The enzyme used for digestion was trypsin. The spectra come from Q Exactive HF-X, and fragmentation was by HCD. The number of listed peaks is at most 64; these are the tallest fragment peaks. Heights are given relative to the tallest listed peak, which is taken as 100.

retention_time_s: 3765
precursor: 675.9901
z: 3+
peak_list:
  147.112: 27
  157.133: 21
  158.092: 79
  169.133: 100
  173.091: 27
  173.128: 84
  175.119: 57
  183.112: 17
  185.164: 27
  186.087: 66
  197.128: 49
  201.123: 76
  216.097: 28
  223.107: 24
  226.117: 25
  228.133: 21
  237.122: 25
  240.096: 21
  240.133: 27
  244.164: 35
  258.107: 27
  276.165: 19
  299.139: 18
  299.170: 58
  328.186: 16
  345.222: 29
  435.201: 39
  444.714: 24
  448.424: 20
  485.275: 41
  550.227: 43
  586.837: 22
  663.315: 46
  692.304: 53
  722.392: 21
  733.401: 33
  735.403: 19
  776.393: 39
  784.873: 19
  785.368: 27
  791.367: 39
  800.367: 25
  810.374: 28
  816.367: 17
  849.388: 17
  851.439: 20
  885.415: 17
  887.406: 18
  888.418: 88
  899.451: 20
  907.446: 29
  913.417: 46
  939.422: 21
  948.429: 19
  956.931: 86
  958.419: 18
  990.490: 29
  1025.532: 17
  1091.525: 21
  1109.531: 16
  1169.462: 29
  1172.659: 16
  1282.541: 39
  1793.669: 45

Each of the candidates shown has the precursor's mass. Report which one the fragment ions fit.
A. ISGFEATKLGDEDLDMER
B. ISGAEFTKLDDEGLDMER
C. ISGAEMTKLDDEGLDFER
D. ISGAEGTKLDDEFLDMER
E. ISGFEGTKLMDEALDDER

Option D, ISGAEGTKLDDEFLDMER.

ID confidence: 90%
Fragment matches: 175.119 (y1) | 435.201 (y3) | 550.227 (y4) | 663.315 (y5) | 810.374 (y6) | 939.422 (y7) | 1169.462 (y9) | 1282.541 (y10) | 784.873 (y13^2+) | 849.388 (y14^2+) | 913.417 (y16^2+) | 956.931 (y17^2+) | 201.123 (b2) | 158.092 (y1-NH3) | 948.429 (y17-NH3^2+) | 183.112 (b2-H2O) | 240.133 (b3-H2O) | 173.128 (a2) | 216.097 (internal SGA) | 240.096 (internal GAE-H2O) | 258.107 (internal GAE) | 785.368 (y13^2+ iso1)